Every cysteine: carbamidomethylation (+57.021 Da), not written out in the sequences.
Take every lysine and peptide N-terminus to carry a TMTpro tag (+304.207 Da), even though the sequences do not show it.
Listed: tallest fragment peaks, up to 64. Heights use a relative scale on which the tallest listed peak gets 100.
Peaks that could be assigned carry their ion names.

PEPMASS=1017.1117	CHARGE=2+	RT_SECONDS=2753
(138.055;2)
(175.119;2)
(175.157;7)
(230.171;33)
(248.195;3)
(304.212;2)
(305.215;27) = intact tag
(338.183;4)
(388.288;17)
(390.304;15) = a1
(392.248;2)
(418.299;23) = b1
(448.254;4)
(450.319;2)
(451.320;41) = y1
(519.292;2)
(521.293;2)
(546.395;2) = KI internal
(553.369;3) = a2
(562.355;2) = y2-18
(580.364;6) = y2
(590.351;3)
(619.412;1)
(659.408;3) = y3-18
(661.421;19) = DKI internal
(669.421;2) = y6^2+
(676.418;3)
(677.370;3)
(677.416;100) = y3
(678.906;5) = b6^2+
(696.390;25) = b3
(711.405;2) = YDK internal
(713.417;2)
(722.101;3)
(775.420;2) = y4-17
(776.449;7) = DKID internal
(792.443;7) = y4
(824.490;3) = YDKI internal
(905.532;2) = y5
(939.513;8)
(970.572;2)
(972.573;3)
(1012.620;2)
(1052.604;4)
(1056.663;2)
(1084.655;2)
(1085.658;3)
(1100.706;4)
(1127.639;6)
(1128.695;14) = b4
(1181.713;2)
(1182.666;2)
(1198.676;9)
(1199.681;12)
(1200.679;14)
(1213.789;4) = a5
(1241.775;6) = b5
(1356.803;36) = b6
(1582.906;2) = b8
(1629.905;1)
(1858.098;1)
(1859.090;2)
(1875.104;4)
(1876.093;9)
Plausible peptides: {"LYDKIDPEK": "99%"}
Modified residues: only the fixed ones; Precursor mass error: +3.1 ppm; Intensity explained: 65%; Bond coverage: 7 of 8; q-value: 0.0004; Precursor neutral mass: 2032.209 Da; Stretches of unproven order: Y2-D3

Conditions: The origin of the sample is Rattus norvegicus. The sample: material: whole brain. Peptides were produced with trypsin as the protease. Mass spectrometer: Orbitrap Fusion. Fragmentation method: HCD.